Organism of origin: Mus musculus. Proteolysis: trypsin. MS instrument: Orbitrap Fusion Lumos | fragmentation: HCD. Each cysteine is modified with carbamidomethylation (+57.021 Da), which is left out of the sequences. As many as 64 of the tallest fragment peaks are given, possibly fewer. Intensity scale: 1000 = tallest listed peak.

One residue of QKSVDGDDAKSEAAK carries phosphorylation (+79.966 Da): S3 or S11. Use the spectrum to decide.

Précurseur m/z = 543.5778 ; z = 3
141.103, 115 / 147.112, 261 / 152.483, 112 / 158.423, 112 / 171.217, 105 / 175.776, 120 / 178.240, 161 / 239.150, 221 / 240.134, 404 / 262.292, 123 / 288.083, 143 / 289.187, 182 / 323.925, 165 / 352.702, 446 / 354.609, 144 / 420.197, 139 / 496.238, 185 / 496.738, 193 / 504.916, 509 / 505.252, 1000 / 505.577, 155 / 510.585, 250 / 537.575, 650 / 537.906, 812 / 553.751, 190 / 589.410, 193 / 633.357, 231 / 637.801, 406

y7++ at 352.702, y11++ at 553.751 and y6+ at 633.357: consistent with S3, not with S11. So it is S3: QKS(ph)VDGDDAKSEAAK.

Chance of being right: 0.99
Peak annotations:
y1+: 147.112
b2-H2O+: 239.150
b2-NH3+: 240.134
internal-DGD: 288.083
y3+: 289.187
y7++: 352.702
y10++: 496.238
y10++ M+1: 496.738
parent-H2O+++: 537.575
parent-NH3+++: 537.906
y11++: 553.751
y6+: 633.357
y13-H3PO4++: 637.801